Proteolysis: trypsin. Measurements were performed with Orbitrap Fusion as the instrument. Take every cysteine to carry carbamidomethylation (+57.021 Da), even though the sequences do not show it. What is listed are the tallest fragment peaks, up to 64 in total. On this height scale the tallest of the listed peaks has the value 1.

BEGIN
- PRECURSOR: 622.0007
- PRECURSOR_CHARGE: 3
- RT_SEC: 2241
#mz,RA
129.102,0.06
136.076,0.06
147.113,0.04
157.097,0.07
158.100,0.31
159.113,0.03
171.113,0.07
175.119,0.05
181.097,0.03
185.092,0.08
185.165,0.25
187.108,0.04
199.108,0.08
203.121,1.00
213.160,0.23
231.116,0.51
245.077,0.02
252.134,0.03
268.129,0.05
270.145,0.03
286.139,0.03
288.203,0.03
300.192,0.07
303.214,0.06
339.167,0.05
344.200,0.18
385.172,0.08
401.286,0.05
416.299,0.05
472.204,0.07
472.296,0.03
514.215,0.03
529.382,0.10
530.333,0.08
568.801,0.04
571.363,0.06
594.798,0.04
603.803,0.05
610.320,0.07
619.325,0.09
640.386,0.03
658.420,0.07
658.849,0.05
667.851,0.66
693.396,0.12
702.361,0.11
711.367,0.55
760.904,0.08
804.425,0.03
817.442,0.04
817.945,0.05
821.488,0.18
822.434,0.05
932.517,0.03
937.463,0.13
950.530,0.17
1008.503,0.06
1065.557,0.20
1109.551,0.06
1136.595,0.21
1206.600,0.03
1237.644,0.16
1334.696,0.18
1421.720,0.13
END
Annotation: no ion series assigned
Proposed peptides: unassigned
Observed mass: 1862.980 Da